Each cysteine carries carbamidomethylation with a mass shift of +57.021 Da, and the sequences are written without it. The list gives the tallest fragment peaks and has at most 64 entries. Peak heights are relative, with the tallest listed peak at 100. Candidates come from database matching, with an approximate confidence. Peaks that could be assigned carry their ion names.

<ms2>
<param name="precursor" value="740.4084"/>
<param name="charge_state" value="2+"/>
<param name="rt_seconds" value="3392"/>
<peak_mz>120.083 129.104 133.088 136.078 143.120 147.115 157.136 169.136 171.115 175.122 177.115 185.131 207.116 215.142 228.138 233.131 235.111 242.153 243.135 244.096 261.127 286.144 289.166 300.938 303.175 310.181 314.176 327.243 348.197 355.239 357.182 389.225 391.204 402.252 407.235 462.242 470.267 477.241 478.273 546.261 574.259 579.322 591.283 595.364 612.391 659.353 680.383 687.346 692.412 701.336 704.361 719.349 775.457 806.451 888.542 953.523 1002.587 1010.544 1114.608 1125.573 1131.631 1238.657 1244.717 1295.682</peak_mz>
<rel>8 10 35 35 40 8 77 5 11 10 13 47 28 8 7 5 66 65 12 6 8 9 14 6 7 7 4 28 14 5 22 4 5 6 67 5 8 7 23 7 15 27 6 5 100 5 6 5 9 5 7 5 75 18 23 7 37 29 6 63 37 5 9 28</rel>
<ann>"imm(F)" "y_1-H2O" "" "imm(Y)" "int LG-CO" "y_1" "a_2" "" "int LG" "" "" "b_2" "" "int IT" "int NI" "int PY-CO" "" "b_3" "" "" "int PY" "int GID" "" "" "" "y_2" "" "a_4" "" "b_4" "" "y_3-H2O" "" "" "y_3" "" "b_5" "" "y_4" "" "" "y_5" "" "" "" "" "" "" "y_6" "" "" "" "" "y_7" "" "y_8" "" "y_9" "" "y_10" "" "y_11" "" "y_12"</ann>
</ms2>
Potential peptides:
- ALGIDGFNITAPYK	secure, 99%
Mods: none
Calculated mass: 1478.7769 Da
Backbone bonds with an ion: 12 of 13
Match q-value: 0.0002
Species: Brochothrix thermosphacta
Neutral mass: 1478.802 Da
Residues whose order the peaks leave open: A1-L2

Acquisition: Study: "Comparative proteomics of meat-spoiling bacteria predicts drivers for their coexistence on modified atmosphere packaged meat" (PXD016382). Experimental condition: material: bacterial cells; medium: meat simulation medium; time: exponential growth phase. Proteolytic enzyme: trypsin. Which instrument and fragmentation? Q Exactive HF-X and HCD.